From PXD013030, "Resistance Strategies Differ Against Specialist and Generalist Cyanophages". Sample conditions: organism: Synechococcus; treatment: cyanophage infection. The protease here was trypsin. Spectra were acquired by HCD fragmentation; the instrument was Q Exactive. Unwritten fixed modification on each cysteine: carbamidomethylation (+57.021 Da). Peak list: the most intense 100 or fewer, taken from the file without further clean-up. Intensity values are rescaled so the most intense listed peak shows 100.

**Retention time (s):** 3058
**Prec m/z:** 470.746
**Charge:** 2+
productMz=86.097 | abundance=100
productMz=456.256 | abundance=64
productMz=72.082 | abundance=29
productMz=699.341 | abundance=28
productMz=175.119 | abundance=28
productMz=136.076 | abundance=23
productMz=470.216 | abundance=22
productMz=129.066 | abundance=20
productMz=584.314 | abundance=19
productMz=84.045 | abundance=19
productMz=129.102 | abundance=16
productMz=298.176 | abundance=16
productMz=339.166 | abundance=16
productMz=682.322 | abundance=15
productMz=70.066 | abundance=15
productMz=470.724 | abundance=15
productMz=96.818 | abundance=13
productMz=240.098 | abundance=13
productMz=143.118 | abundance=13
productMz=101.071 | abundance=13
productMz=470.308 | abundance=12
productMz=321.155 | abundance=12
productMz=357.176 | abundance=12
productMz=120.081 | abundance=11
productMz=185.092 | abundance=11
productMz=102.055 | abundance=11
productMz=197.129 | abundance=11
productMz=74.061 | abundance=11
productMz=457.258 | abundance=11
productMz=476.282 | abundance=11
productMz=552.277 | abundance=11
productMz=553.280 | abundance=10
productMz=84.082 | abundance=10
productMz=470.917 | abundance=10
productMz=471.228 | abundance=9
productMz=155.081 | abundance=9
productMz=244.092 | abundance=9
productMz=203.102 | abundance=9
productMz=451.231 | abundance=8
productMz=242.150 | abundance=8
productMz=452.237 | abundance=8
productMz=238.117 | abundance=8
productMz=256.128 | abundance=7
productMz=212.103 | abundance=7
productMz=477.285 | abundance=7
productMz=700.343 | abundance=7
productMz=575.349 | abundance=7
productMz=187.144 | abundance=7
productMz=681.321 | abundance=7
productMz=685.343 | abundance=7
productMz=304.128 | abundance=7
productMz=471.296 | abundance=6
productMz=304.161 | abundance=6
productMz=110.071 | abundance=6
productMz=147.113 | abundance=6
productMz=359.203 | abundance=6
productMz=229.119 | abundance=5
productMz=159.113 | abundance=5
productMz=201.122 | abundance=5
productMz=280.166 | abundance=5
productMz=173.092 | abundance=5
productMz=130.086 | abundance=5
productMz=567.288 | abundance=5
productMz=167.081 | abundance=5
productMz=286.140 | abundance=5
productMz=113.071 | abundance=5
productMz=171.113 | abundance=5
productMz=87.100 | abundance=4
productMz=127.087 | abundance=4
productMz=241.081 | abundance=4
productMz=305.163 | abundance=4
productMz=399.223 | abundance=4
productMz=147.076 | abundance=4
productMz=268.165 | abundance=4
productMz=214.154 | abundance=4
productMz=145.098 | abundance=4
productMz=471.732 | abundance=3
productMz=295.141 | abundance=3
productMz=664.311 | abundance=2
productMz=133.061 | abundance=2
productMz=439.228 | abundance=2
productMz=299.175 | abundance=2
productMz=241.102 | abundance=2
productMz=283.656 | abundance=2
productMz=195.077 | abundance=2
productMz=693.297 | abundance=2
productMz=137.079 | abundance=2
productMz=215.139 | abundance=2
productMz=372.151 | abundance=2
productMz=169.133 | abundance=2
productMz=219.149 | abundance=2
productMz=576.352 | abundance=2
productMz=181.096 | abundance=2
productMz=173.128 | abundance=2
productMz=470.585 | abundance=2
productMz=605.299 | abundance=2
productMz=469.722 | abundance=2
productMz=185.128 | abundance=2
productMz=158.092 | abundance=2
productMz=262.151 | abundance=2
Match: AGIDQPPSR (99%)
Modified residues: none
Molecular formula: C39H65N13O14
Intensity explained: 46%
Observed mass: 939.477 Da
Order not shown by the fragments: A1-G2
Fragment assignments: 175.12 y1 | 262.15 y2 | 359.20 y3 | 456.26 y4 | 584.31 y5 | 699.34 y6 | 129.07 b2 | 242.15 b3 | 357.18 b4 | 158.09 y1-NH3 | 439.23 y4-NH3 | 567.29 y5-NH3 | 283.66 y5-H2O 2+ | 339.17 b4-H2O | 101.07 a2 | 214.15 a3 | 143.12 int GI-CO | 167.08 int PS-H2O | 171.11 int GI | 185.09 int PS | 201.12 int ID-CO | 229.12 int ID | 244.09 int DQ | 286.14 int GID | 70.07 P immonium | 84.05 Q-NH3 immonium | 86.10 L/I immonium | 87.10 L/I immonium isotope | 457.26 y4 isotope | 700.34 y6 isotope